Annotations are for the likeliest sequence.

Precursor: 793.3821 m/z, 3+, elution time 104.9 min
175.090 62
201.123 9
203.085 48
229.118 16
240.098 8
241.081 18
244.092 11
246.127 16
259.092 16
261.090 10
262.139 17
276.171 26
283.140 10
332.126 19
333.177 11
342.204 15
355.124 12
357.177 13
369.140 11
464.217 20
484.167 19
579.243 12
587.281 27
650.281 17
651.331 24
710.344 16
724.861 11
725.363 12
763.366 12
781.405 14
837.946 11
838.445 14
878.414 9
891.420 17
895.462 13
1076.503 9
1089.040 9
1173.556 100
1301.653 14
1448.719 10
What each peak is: a2 175.090 | int(DL-CO) 201.123 | b2 203.085 | int(DL) 229.118 | int(EE-H2O) 241.081 | int(QD) 244.092 | int(EE) 259.092 | int(ME) 261.090 | y2 262.139 | int(FK) 276.171 | int(PGQ) 283.140 | b3 332.126 | y3 333.177 | int(DLL) 342.204 | int(QDL) 357.177 | y4 464.217 | y5 579.243 | y12²⁺ 587.281 | y6 650.281 | y13²⁺ 651.331 | y14²⁺ 724.861 | y14²⁺ 13C 725.363 | y7 763.366 | y15²⁺ 781.405 | y16²⁺ 837.946 | y16²⁺ 13C 838.445 | y9 891.420 | y17²⁺ 895.462 | y11 1076.503 | y12 1173.556 | y13 1301.653 | y14 1448.719
Leading candidate: AMEEQDLLFKPGQGALADMADK (confidence 99%)
Formula: C102H164N26O35S2
Monoisotopic mass: 2377.1294 Da
Precursor mass error: -2.1 ppm
Explained intensity: 86%
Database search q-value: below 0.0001
From protein: Beta-lactamase (SPO1960, Q5LS10)
Taxon: Ruegeria pomeroyi
Order taken from the database: A1-M2, E4-Q5, G12-Q13, G14-A15, D21-K22

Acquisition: The study covers Alteromonas macleodii and Ruegeria pomeroyi DSS-3. Protein cleavage by trypsin. Mass spectrometer used: Orbitrap Fusion.